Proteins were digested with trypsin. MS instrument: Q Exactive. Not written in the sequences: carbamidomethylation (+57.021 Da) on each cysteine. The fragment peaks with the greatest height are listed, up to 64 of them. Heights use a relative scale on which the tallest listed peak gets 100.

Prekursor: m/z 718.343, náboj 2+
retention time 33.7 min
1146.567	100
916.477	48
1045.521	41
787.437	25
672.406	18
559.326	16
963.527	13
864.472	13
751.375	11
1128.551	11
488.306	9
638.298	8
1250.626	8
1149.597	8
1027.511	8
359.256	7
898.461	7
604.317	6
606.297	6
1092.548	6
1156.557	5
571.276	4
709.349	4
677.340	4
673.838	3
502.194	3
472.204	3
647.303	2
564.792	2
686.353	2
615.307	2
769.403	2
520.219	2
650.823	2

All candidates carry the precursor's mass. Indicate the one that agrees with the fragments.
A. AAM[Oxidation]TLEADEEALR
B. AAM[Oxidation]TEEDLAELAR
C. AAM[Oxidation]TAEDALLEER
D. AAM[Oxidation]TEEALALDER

B. Matched fragment ions of the b and y series: 3 for A, 7 for B, 3 for C and 5 for D.

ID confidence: 99%
Explained peaks:
1146.57  y10
916.48  y8
1045.52  y9
787.44  y7
672.41  y6
559.33  y5
1128.55  y10-H2O
638.30  y11-H2O²⁺
1027.51  y9-H2O
898.46  y8-H2O
502.19  b5-H2O
647.30  y11²⁺
615.31  y11-CH4SO²⁺